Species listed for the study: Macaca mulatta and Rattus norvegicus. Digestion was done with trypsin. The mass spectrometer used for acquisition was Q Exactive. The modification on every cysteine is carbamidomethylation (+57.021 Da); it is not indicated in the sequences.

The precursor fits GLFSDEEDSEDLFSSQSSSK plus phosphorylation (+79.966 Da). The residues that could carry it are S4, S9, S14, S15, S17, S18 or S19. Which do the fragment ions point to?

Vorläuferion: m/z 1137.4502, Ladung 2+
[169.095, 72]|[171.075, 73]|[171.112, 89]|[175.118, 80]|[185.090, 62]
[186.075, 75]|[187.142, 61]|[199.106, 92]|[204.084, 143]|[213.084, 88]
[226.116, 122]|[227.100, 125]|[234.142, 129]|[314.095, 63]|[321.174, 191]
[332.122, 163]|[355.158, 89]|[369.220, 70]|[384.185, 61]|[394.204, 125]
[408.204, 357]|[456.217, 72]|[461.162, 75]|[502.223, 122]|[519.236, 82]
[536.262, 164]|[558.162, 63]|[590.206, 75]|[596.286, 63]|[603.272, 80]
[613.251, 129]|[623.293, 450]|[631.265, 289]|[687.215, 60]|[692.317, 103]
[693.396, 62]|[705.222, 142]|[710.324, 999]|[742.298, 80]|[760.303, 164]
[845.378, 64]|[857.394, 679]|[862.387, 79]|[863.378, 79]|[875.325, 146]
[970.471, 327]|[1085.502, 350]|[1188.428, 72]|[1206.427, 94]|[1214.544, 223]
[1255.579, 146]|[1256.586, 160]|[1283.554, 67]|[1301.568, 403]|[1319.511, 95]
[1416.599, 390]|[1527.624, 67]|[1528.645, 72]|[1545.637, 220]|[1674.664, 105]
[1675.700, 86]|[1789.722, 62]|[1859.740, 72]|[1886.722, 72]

The site that agrees with y12 at 1301.568, y13 at 1416.599 and y14 at 1545.637 is S4 and not S9. y7 at 710.324, y8 at 857.394 and y12 at 1301.568 will fit S4 but will not fit S14. The ions y6 at 623.293, y7 at 710.324 and y8 at 857.394 fit S4 and not S15. The site is S4: GLFS(+79.97)DEEDSEDLFSSQSSSK.

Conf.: very strong, 99%
Fragment annotation:
171.112	b2
234.142	y2
321.174	y3
408.204	y4
502.223	b5-H3PO4
519.236	y5-NH3
536.262	y5
623.293	y6
631.265	b6-H3PO4
692.317	y7-H2O
710.324	y7
760.303	b7-H3PO4
857.394	y8
875.325	b8-H3PO4
970.471	y9
1085.502	y10
1206.427	b11-H3PO4
1214.544	y11
1283.554	y12-H2O
1301.568	y12
1319.511	b12-H3PO4
1416.599	y13
1527.624	y14-H2O
1545.637	y14
1674.664	y15
1789.722	y16